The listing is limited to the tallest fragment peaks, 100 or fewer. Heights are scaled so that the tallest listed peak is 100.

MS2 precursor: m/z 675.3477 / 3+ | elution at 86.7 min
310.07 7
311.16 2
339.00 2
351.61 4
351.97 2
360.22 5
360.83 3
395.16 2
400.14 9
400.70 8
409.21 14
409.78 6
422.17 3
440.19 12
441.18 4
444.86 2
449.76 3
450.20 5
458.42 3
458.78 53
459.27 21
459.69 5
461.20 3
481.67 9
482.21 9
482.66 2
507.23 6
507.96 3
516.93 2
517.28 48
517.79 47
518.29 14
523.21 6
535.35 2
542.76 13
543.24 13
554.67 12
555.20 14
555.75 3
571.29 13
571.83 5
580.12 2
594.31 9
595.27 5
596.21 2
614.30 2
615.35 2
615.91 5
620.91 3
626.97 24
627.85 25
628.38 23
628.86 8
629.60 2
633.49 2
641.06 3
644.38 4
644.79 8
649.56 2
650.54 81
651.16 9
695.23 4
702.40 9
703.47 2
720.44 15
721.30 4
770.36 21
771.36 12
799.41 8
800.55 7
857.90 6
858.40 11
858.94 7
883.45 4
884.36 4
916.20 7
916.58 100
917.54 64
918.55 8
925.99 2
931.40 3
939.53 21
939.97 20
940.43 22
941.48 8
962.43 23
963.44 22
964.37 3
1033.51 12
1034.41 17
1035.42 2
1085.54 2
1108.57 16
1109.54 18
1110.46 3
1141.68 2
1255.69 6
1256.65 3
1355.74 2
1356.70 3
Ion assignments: 310.07 [y3+ +YAG] | 770.36 [y7+] | 883.45 [y8+ +I] | 940.43 [y9+ +G] | 1108.57 [y11+ +PA] | 633.49 [b3+ +[TMTpro]-VDN] | 720.44 [b4+ +S] | 409.21 [b5++ +P] | 916.58 [b6+ +V] | 458.78 [b6++] | 542.76 [b8++ +PA] | 1141.68 [b9+ +G] | 571.29 [b9++] | 627.85 [b10++ +I] | 1355.74 [b11+ +T] | 858.40 [b14++ +PDF] | 939.53 [b15++ +Y] | 702.40 [b4-H2O+] | 799.41 [b5-H2O+] | 721.30 [b4+ M+1] | 771.36 [y7+ M+1] | 917.54 [b6+ M+1] | 941.48 [y9+ M+1]
Likeliest peptide: [TMTpro]-VDNSPVPAGITPDFYAG
Conf.: 99%
Other candidates: none in contention
Modified residues: a TMTpro tag on the N-terminus
Calculated mass: 2023.0223 Da
Precursor mass error: -0.5 ppm
Backbone bonds with an ion: 10 of 16
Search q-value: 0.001
Source protein: Flagellar hook-length control protein FliK (KY5_7610, A0A291QM47)
Position in protein: 80-96
Protein's organism: Streptomyces formicae
Measured neutral mass: 2023.021 Da
Peptide ends: one end was not made by the enzyme
Order not shown by the fragments: V1-N3, P7-A8, P12-F14, A16-G17

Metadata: Organism(s): Streptomyces formicae. The protease here was trypsin. Acquired on Orbitrap Eclipse with CID. Low-resolution MS/MS; allow 0.5 m/z on fragment masses.